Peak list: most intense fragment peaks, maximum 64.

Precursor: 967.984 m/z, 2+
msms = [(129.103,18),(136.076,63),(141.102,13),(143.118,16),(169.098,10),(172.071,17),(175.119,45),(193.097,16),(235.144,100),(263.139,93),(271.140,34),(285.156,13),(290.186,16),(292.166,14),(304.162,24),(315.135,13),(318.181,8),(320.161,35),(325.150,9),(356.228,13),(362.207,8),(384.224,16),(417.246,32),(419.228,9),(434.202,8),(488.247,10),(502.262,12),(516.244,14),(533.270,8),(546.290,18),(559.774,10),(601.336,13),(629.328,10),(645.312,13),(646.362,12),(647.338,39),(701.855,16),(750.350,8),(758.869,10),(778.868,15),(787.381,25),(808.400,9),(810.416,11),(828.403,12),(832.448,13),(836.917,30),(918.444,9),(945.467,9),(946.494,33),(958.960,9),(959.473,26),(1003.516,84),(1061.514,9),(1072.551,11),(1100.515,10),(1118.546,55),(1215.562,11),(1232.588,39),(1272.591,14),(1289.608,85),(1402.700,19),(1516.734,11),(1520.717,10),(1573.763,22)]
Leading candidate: VYVGNLGNNGNK[Carboxymethyl]TELER - less likely, 35%
Peak assignments:
175.119 y1
304.162 y2
417.246 y3
546.290 y4
647.338 y5
1118.546 y9
559.774 y9(2+)
1232.588 y10
1289.608 y11
645.312 y11(2+)
1402.700 y12
701.855 y12(2+)
1516.734 y13
758.869 y13(2+)
1573.763 y14
787.381 y14(2+)
836.917 y15(2+)
918.444 y16(2+)
263.139 b2
362.207 b3
419.228 b4
533.270 b5
646.362 b6
1215.562 y10-NH3
1272.591 y11-NH3
750.350 y13-NH3(2+)
778.868 y14-NH3(2+)
828.403 y15-NH3(2+)
516.244 b5-NH3
629.328 b6-NH3
235.144 a2
959.473 precursor-NH3(2+)
172.071 GN internal
271.140 VGN internal
285.156 GNL internal
320.161 YVG internal
384.224 VGNL internal
434.202 YVGN internal
136.076 imm(Y)

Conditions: The study covers Escherichia coli and Homo sapiens. UV crosslinking of cells, OOPS interface enrichment of RNA-protein complexes, RNase release of proteins, tryptic digestion; nanoLC C18 50 cm, data-dependent top-20 HCD on Q Exactive (HEK293) or Orbitrap Lumos. Sample conditions: strain: HEK-293; material: cells; method: Q Exactive, data-dependent HCD, unlabeled. The digest was prepared with trypsin. Peptides were fragmented with HCD.